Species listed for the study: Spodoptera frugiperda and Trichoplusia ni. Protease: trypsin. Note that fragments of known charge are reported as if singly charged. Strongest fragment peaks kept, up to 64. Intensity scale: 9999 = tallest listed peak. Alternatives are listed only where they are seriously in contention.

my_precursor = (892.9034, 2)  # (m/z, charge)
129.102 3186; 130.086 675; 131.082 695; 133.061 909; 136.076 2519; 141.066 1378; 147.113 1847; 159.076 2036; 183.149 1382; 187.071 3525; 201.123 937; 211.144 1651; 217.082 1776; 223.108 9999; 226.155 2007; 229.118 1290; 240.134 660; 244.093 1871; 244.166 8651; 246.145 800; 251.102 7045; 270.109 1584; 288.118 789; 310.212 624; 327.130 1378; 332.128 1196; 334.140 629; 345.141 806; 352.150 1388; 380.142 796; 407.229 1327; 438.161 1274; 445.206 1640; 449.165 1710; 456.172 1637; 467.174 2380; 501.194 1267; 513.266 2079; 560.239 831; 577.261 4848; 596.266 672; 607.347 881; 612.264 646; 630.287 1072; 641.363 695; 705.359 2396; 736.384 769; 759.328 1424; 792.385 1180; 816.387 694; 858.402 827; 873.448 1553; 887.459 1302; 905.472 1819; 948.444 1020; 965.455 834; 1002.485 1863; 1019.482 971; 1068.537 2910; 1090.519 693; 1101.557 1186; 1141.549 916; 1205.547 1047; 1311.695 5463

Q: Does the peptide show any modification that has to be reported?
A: Yes, as follows: oxidation on M14.

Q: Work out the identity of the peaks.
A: 133.061 -> y1; 136.076 -> imm(Y); 223.108 -> a2; 229.118 -> y2-NH3; 246.145 -> y2; 251.102 -> b2; 332.128 -> PSM[+15.9949] internal; 334.140 -> b3-H2O; 352.150 -> b3; 380.142 -> YTD internal; 449.165 -> b4-H2O; 467.174 -> b4; 513.266 -> y5-CH4SO; 560.239 -> y5-NH3; 577.261 -> y5; 596.266 -> b11-NH3²⁺; 641.363 -> y6-CH4SO; 705.359 -> y6; 816.387 -> y7-H2O; 948.444 -> y8; 1019.482 -> y9; 1090.519 -> y10; 1141.549 -> y11-CH4SO; 1205.547 -> y11

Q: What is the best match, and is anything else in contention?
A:
1. SYTDIDAANEKPSM[+15.9949]LN (95%)

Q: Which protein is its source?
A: Cytokine-like nuclear factor N-PAC (LOC118270927, A0A9R0D701, Spodoptera frugiperda), residues 183 to 198 (not unique: other genes encoding it, 1).

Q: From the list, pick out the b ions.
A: b2, b3 and b4.

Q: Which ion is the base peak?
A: m/z 223.108 is assigned as a2, that is, the first 2 residues (SY), charge 1+, minus CO.

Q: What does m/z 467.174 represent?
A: m/z 467.174 is labelled b4, which refers to the first 4 residues (SYTD), charge 1+.